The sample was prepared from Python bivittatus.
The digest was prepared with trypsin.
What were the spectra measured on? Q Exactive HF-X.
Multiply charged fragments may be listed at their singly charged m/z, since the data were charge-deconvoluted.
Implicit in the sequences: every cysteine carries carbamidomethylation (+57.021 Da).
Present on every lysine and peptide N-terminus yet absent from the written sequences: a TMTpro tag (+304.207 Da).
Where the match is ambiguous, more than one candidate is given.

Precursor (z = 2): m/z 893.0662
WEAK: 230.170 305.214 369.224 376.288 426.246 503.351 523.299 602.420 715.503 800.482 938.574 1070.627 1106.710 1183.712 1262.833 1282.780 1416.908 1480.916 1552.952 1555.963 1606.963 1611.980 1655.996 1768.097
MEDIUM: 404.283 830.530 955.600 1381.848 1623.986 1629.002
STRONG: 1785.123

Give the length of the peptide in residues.
11 residues.

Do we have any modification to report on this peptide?
No.

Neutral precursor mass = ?
It comes to 1784.118 Da, via (m/z − 1.00728) × 2.

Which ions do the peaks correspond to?
369.224 → y3+ +PPR
426.246 → y4+ +G
523.299 → y5+ +P
955.600 → y6+ +K
1070.627 → y7+ +D
1183.712 → y8+ +L
1282.780 → y9+ +V
1381.848 → y10+ +V
404.283 → b1+ +V
503.351 → b2+ +V
602.420 → b3+ +V
715.503 → b4+ +L
830.530 → b5+ +D
1262.833 → b6+ +K
1416.908 → b8+ +PG
938.574 → y6-NH3+
376.288 → a1+
1785.123 → parent+
305.214 → whole tag

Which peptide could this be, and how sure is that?
1. VVVLDKPGPPR: very high, 99%